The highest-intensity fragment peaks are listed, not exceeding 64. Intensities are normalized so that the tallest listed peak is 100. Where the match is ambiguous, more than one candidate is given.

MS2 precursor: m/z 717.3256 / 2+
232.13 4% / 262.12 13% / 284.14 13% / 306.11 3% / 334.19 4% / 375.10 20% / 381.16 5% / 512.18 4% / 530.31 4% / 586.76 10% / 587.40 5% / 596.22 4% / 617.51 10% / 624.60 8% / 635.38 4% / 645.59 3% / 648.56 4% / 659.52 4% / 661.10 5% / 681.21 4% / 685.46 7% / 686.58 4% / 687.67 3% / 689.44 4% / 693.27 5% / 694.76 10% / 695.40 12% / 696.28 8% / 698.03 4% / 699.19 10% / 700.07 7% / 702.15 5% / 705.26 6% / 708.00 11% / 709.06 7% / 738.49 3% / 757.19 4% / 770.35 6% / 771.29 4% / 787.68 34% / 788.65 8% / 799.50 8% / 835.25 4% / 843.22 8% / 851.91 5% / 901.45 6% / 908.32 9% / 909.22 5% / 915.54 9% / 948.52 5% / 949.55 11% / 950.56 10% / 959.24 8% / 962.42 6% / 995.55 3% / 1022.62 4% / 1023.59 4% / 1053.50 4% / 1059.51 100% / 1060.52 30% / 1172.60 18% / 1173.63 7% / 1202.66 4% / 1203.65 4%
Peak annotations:
381.16: y3
512.18: y4
799.50: y7
962.42: y8
1059.51: y9
530.31: y9++
1172.60: y10
586.76: y10++
262.12: b2
375.10: b3
635.38: b5
1053.50: b9
695.40: y6-NH3
1060.52: y9 iso1
1173.63: y10 iso1
Possible peptides:
* TC(+57.02)LPYSSLMSM(+15.99)K, highly likely, 95%
Mods: carbamidomethylation on C2 and oxidation on M11 | Elemental formula: C60H100N14O20S3 | Intensity explained: 43% | Cleavages seen: 6 of 11 | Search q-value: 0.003 | Precursor neutral mass: 1432.637 Da | Residues whose order the peaks leave open: T1-C2, S6-L8, S10-K12

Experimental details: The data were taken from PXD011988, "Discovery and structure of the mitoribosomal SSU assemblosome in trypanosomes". Material from Trypanosoma brucei brucei TREU927 was analysed. Conditions of this sample: strain: TREU927; material: affinity-purified mitoribosomal small subunit assembly intermediate. Digestion enzyme: trypsin. Spectrometer: LTQ Orbitrap Elite. Fragment masses are of low resolution, good to about 0.5 m/z.